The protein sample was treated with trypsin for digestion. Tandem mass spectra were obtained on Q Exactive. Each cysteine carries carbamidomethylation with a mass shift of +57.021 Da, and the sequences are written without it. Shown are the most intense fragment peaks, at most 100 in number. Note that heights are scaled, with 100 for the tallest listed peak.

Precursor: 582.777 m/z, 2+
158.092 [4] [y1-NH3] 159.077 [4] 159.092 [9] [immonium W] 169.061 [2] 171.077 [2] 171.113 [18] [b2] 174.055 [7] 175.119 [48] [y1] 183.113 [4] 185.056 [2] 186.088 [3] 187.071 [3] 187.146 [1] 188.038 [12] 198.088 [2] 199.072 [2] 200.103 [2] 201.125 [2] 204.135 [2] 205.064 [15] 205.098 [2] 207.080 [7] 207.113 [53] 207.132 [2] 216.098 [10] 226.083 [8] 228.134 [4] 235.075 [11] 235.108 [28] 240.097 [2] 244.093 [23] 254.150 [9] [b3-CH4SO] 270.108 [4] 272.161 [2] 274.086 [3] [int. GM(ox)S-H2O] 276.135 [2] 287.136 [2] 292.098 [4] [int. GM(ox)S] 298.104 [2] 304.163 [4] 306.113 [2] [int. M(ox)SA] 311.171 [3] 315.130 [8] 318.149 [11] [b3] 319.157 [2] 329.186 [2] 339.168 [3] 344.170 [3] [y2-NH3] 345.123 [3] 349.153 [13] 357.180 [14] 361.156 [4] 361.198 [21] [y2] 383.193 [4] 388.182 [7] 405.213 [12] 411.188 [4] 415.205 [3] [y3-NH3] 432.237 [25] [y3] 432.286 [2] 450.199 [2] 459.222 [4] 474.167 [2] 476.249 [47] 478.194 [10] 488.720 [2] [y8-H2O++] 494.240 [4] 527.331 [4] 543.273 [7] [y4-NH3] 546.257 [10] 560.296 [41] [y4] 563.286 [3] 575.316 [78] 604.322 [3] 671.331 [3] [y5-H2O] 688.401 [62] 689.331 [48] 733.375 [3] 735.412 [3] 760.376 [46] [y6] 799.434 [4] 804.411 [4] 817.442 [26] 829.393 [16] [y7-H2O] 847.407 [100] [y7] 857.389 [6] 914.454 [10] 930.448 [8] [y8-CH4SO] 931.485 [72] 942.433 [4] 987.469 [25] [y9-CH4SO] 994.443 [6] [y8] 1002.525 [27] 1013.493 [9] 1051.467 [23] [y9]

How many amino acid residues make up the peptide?
Length: 10 residues.

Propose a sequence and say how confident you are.
LGM(ox)SAEQAWR
Estimated confidence: 99%